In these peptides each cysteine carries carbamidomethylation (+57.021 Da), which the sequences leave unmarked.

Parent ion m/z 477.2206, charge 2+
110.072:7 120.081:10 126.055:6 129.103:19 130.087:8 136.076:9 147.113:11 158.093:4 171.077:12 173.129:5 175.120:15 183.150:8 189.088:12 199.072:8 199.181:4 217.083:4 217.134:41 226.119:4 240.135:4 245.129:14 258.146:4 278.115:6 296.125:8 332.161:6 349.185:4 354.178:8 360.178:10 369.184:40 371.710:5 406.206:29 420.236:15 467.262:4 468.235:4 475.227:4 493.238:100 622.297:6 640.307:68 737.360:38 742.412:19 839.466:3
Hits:
#1 ESPFSGSSR 99%
Modifications: none; Molecular formula: C39H60N12O16; Source protein: Interphotoreceptor matrix proteoglycan 2 (IMPG2, Q9BZV3); Position in protein: 1137-1145; Taxon: Homo sapiens; Precursor neutral mass: 952.427 Da; Order taken from the database: E1-S2
Fragment assignments:
120.081,immonium F
158.093,y1-NH3
175.120,y1
189.088,a2
199.072,b2-H2O
217.083,b2
217.134,int(PF-CO)
245.129,int(PF)
296.125,b3-H2O
332.161,y3-NH3
349.185,y3
360.178,y7-H2O++
369.184,y7++
406.206,y4
475.227,y5-H2O
493.238,y5
622.297,y6-H2O
640.307,y6
737.360,y7

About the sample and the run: Biological source: Homo sapiens. Experimental condition: clinical group: histologically normal; time: adult; material: retina; extract: SDS-PAGE gel protein fractionation; method: gel fractionation, LTQ Orbitrap Elite; fraction: 18. For digestion, trypsin was used. Method used for fragmentation: HCD.